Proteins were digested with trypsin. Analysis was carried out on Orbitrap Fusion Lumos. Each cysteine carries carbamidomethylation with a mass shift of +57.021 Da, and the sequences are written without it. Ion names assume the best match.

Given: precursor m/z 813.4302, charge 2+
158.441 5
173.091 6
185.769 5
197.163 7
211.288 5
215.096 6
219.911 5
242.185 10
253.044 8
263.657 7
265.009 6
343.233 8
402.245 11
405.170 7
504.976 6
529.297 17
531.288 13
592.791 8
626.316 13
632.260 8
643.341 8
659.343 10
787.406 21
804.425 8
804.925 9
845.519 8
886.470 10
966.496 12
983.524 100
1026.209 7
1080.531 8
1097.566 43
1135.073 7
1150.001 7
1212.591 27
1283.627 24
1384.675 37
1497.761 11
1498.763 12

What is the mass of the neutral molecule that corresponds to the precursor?
1624.846 Da, obtained as 2 × (m/z − 1.00728).

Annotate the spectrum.
y3+ +NLR	402.25
y4+ +E	531.29
y5+ +Q	659.34
y6+ +Q	787.41
y7+ +V	886.47
y8+ +P	983.52
y9+ +N	1097.57
y10+ +D	1212.59
y11+ +A	1283.63
y12+ +T	1384.68
y13+ +L	1497.76
b2+ +KL	242.19
b3+ +T	343.23
b5+ +AD	529.30
b6+ +N	643.34
y8-NH3+	966.50
y9-NH3+	1080.53
b6-NH3+	626.32
precursor-H2O++	804.43
precursor-NH3++	804.93
TA internal	173.09
y13+ 13C	1498.76

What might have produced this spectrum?
KLTADNPVQQENLR - 99%

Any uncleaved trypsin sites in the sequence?
Yes, 1; the enzyme did not cut after K1.